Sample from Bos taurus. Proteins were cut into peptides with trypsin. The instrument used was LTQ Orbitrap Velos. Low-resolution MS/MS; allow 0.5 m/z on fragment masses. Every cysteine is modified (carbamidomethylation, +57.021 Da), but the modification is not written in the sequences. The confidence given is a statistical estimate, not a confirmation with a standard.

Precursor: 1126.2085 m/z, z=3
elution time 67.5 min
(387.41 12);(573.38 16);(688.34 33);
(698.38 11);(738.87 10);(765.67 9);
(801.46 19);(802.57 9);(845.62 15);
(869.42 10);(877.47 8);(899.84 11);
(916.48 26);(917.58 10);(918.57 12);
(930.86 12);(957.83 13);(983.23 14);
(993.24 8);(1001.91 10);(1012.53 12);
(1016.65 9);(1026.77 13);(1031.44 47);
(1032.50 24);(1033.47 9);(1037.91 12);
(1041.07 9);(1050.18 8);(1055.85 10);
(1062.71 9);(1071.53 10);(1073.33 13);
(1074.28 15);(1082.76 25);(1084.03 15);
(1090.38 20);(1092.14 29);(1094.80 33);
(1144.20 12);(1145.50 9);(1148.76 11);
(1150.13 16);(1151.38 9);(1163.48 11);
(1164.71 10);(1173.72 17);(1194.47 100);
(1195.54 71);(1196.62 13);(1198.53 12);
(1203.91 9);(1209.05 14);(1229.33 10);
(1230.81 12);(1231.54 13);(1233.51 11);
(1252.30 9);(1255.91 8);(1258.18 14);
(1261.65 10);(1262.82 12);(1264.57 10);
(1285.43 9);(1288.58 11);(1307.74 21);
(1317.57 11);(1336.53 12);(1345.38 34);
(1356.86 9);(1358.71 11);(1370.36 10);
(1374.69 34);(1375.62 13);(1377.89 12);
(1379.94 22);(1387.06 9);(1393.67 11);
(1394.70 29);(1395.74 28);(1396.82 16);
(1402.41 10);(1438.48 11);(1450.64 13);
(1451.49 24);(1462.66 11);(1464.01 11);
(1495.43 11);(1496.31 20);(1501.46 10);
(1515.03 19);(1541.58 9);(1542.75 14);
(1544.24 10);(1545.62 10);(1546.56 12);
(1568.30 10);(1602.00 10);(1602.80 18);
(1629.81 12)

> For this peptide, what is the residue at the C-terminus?
Residue: arginine (R).

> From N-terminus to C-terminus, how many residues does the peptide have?
The peptide has 30 residues.

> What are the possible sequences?
TEEKPIFSLDTISSAESM(+15.99)SIYDDIDADVLR
P(correct): 0.99

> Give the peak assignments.
m/z 1194.47: y10
m/z 1195.54: y10 13C
m/z 1031.44: y9
m/z 1374.69: b12
m/z 1345.38: b24++
m/z 688.34: y6
m/z 1394.70: y12
m/z 1092.14: b20++
m/z 1395.74: y12 13C
m/z 916.48: y8
m/z 1032.50: y9 13C
m/z 1307.74: y11
m/z 801.46: y7
m/z 1173.72: b21++
m/z 573.38: y5
m/z 1375.62: b12 13C
m/z 1231.54: b22++
m/z 387.41: y3
m/z 918.57: b17++
m/z 1288.58: b23++
m/z 698.38: b6
m/z 1001.91: y18++
m/z 1602.00: b29++
m/z 917.58: y8 13C
m/z 1261.65: b11
m/z 1541.58: y13
m/z 802.57: y7 13C

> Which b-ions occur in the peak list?
b6, b11, b12, b17, b20, b21, b22, b23, b24 and b29.

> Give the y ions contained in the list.
y3, y5, y6, y7, y8, y9, y10, y11, y12, y13 and y18.

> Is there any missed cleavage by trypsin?
Zero missed sites.

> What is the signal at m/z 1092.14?
That peak, m/z 1092.14, is b20++: the first 20 residues (TEEKPIFSLDTISSAESMSI), charge 2+.